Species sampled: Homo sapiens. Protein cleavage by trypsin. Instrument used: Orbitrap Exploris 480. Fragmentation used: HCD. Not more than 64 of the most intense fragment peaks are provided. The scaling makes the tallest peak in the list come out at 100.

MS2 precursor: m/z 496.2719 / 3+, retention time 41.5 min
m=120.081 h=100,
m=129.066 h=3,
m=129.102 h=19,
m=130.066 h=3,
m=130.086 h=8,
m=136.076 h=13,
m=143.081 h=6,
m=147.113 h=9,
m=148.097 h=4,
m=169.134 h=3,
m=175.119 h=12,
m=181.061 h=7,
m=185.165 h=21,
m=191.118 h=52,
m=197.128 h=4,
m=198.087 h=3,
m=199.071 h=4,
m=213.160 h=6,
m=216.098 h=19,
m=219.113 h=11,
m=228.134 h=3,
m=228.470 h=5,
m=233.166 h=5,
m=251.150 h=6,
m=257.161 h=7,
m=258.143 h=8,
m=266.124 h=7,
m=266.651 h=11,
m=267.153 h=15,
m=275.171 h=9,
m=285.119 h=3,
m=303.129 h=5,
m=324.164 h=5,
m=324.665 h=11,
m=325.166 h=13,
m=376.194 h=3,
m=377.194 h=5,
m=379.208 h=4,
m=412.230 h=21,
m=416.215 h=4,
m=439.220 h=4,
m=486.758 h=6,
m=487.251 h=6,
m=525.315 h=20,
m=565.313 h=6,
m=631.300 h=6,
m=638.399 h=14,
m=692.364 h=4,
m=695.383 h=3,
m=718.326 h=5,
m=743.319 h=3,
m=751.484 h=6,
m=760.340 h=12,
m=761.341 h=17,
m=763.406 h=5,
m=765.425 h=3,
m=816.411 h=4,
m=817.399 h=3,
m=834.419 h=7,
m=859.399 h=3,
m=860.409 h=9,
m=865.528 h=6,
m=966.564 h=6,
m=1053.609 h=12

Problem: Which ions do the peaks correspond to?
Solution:
120.081	imm(F)
129.102	y1-H2O
130.086	y1-NH3
147.113	y1
191.118	a2
198.087	internal-SQ-H2O
216.098	internal-SQ
219.113	b2
228.134	internal-NL
251.150	internal-IH
257.161	y2-H2O
258.143	y2-NH3
266.124	internal-HQ
275.171	y2
285.119	internal-SQS-H2O
303.129	internal-SQS
379.208	internal-IHQ
412.230	y3
416.215	internal-STNL
525.315	y4
638.399	y5
751.484	y6
865.528	y7
1053.609	y9

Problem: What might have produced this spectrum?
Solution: AFSQSTNLIIHQK, confident, 99%

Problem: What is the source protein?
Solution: Zinc finger protein 79 (ZNF79, Q15937), residues 397 to 409.

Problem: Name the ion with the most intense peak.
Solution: m/z 120.081, ion imm(F), the immonium ion of phenylalanine.

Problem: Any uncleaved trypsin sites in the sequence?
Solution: No missed cleavages.

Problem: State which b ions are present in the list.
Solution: b2.